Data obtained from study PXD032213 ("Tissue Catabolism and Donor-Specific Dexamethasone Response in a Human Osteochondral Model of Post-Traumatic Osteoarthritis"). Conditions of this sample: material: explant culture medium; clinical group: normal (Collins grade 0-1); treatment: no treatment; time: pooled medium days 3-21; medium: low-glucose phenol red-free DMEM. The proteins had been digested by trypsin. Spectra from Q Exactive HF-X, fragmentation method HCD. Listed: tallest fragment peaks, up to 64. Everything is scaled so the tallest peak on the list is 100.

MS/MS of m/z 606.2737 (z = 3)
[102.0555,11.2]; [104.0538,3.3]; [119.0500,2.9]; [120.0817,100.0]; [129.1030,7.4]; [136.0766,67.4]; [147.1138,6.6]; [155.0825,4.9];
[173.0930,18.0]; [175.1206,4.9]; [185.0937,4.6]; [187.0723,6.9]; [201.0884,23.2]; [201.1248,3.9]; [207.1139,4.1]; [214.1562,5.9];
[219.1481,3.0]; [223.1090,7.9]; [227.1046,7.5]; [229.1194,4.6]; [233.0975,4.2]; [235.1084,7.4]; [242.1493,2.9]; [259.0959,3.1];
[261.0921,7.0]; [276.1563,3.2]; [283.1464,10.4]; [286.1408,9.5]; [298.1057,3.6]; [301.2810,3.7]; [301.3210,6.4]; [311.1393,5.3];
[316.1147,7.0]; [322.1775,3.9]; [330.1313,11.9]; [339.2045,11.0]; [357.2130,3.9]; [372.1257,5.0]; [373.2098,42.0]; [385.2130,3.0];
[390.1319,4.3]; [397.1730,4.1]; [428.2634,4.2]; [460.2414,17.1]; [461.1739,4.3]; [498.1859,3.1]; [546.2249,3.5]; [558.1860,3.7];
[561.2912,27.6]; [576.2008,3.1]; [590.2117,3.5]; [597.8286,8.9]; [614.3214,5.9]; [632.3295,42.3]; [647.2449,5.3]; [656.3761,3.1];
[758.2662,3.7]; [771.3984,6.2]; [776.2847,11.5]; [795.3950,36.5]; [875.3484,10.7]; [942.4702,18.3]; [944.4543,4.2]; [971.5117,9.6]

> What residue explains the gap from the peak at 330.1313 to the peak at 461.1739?
Gap 131.0426: methionine (M), residue mass 131.0405.

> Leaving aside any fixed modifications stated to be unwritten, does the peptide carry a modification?
Modifications to report: none.

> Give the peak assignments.
147.11	y1
276.16	y2
373.21	y3
460.24	y4
561.29	y5
632.33	y6
795.40	y7
942.47	y8
201.09	b2
330.13	b3
461.17	b4
590.21	b5
647.24	b6
776.28	b7
875.35	b8
129.10	y1-H2O
614.32	y6-H2O
758.27	b7-H2O
173.09	a2
185.09	int SP
187.07	int EG
201.12	int EV-CO
207.11	int YA-CO
227.10	int PE
229.12	int EV
233.10	int EM-CO
235.11	int YA
259.10	int EE
261.09	int EM
283.15	int FY-CO
286.14	int GEV
298.11	int EGE-H2O
311.14	int FY
316.11	int EGE
102.06	Imm-E
104.05	Imm-M
120.08	Imm-F
136.08	Imm-Y

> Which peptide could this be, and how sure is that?
1. AEEMEGEVFYATSPEK - almost certain

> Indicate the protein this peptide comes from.
Aggrecan core protein (ACAN, P16112), residues 248 to 263.

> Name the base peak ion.
m/z 120.0817 is assigned as Imm-F, that is, the immonium ion of phenylalanine.

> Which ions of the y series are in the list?
y1, y2, y3, y4, y5, y6, y7 and y8.